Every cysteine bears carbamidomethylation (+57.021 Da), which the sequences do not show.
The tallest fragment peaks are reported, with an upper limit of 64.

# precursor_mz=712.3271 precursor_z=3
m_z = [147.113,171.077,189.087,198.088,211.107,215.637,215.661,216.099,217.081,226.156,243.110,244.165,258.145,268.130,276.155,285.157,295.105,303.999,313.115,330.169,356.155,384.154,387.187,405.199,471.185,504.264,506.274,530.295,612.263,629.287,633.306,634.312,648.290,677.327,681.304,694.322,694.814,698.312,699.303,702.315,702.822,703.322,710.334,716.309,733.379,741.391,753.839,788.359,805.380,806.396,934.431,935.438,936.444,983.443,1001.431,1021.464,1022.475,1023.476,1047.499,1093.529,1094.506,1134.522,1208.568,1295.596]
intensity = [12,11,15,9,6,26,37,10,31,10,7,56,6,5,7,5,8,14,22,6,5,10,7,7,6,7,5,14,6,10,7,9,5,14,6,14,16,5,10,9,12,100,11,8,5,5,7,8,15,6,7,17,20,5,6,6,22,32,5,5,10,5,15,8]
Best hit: SELGNQSPSTSNQQM[+15.9949]TGQPK [high]
Modifications: oxidation on M15
Molecular formula: C84H139N27O36S
Theoretical neutral mass: 2133.9597 Da
Explained intensity: 33%
Taxon: Bos taurus
Precursor neutral mass: 2133.959 Da
Peaks accounted for: 244.165 y2, 217.081 b2, 189.087 a2, 805.380 y7, 677.327 y6, 530.295 y5, 147.113 y1, 710.334 y13++, 629.287 b6, 699.303 b7-NH3, 226.156 y2-H2O, 716.309 b7, 788.359 y7-NH3, 387.187 b4, 753.839 y14++, 612.263 b6-NH3, 330.169 b3, 1134.522 y10, 285.157 internal LGN, 983.443 b10-H2O, 698.312 b7-H2O, 741.391 y7-CH4SO, 1047.499 y9
Apparently also in the isolation window: QSNASSDVEVEEK/2 at m/z 711.32, with 216.099 b2, 276.155 y2, 405.199 y3, 504.264 y4, 633.306 y5, 934.431 y8, 1021.464 y9

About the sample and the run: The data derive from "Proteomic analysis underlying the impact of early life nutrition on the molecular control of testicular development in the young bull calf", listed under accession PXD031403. Taxonomy: Bos taurus. The sample: material: testes parenchyma. Digestion was done with trypsin. Fragmentation was carried out by HCD, with Q Exactive as the instrument.